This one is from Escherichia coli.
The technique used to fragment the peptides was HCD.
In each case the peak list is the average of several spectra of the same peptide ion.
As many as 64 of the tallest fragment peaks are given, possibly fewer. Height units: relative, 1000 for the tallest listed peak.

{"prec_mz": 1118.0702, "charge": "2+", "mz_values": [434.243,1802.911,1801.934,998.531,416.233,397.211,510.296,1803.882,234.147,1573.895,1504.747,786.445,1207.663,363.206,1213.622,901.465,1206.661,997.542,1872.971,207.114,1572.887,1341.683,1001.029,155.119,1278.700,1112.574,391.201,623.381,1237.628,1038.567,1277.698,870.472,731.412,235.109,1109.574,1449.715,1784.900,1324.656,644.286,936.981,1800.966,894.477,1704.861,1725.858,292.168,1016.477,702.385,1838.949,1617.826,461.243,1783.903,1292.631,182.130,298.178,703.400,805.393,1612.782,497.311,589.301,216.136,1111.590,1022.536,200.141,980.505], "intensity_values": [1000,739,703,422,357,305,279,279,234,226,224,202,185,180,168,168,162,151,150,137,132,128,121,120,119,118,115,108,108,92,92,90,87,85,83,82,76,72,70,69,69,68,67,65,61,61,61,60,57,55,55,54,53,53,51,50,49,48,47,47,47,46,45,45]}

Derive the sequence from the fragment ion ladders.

The neutral mass calculated from the precursor m/z 1118.0702 and charge 2+ is 2234.126 Da.

y ladder as read from the C-terminus, with water plus a proton (19.018) as the base:
y2 234.147: +215.129 = a gap that could be K + S
y3 397.211: +163.064 = Y
y4 510.296: +113.085 = L/I
y5 623.381: +113.085 = L/I
y6 786.445: +163.064 = Y
y7 901.465: +115.020 = maybe D
y8 998.531: +97.066 = P
y9 1112.574: +114.043 = N
y10 1213.622: +101.048 = T
y11 1341.683: +128.061 = Q
y12 1504.747: +163.064 = Y
y13 1617.826: +113.079 = L/I
y14 1704.861: +87.035 = S
y? 1872.971: +168.110 = a gap, left open
Last y ion to MH+: 362.16 = a gap, left open

We read the b series from the N-terminus, starting from a proton (1.007):
b2 235.109: +234.102 = a gap that could be A + Y, or F + S, or H + P
b3 363.206: +128.097 = K
b4 434.243: +71.037 = A
b? 731.412: +297.169 = a gap, left open
b? 894.477: +163.065 = Y
b? 1022.536: +128.059 = Q
b? 1237.628: +215.092 = a gap that could be N + T, or Q + S
b? 1449.715: +212.087 = a gap that could be D + P
b? 1612.782: +163.067 = Y
b? 1725.858: +113.076 = L/I
b? 1838.949: +113.091 = L/I
Last b -> MH+ - H2O (whole peptide): 378.17 = a gap, left open

b 434.243 plus y 1704.861 differs from the neutral mass plus two protons by 97.04 = P

The steps fix <gap 234.102>KAPSLYQTNP<gap 115.020>YLLY<gap 215.129>, where a mass stands for residues that they leave open. I and L are not distinguished.

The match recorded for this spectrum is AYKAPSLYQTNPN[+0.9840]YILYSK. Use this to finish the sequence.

234.102 Da is AY, whose residues add up to 234.100.
115.020 Da is N[+0.9840], whose residues add up to 115.027.
215.129 Da is SK, whose residues add up to 215.127.
The whole peptide comes to 2234.126 Da, against 2234.126 measured.

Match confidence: 0.98
Explained peaks: y2 at 234.147 | y3 at 397.211 | y4 at 510.296 | y5 at 623.381 | y6 at 786.445 | y7 at 901.465 | y8 at 998.531 | y9 at 1112.574 | y10 at 1213.622 | y11 at 1341.683 | y12 at 1504.747 | y13 at 1617.826 | y14 at 1704.861 | y15 at 1801.934 | y16 at 1872.971 | y16^2+ at 936.981 | y17^2+ at 1001.029 | b2 at 235.109 | b3 at 363.206 | b4 at 434.243 | b7 at 731.412 | b8 at 894.477 | b9 at 1022.536 | b11 at 1237.628 | b13 at 1449.715 | b14 at 1612.782 | b15 at 1725.858 | b16 at 1838.949 | y2-H2O at 216.136 | y8-H2O at 980.505 | y11-NH3 at 1324.656 | y15-H2O at 1783.903 | y15-NH3 at 1784.900 | b4-H2O at 416.233 | a2 at 207.114 | precursor-NH3^2+ at 1109.574 | internal-KA at 200.141 | internal-YK at 292.168 | internal-PSL at 298.178 | internal-PSLY at 461.243 | internal-PSLYQ at 589.301 | y15 isotope at 1802.911